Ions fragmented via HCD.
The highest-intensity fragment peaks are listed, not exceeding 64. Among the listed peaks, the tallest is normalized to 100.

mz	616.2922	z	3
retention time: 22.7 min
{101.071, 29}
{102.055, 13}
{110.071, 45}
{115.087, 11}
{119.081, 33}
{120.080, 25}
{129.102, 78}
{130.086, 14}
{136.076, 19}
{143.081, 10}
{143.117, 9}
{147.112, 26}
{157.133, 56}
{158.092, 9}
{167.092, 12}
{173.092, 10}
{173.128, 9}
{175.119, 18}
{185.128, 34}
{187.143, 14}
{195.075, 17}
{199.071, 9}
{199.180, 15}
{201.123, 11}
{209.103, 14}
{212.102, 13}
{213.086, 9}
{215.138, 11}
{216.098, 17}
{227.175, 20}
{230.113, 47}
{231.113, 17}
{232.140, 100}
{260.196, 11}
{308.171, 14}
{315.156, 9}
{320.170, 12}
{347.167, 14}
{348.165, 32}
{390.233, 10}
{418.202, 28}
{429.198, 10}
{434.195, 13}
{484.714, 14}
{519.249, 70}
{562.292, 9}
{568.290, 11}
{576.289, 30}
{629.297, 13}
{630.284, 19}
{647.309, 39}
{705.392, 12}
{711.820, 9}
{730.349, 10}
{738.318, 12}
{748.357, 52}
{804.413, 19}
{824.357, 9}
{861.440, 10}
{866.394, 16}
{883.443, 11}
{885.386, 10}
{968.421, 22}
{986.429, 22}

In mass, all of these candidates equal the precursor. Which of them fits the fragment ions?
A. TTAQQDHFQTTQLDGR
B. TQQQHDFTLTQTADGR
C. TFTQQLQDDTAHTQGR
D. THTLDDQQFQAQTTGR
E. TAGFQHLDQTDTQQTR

Chosen: B (TQQQHDFTLTQTADGR). b and y ions matched to peaks: 4 for A, 12 for B, 2 for C, 3 for D and 4 for E.

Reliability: confident
Ions assigned: 175.119: y1 +R, 232.140: y2 +G, 347.167: y3 +D, 418.202: y4 +A, 519.249: y5 +T, 647.309: y6 +Q, 748.357: y7 +T, 861.440: y8 +L, 230.113: b2 +TQ, 738.318: b6, 885.386: b7 +F, 986.429: b8 +T, 158.092: y1-NH3, 629.297: y6-H2O, 630.284: y6-NH3, 315.156: y6-H2O++, 730.349: y7-H2O, 212.102: b2-H2O, 213.086: b2-NH3, 968.421: b8-H2O, 484.714: b8-H2O++, 173.092: int TA, 187.143: int TL-CO, 215.138: int TL, 101.071: imm(Q), 110.071: imm(H), 120.080: imm(F)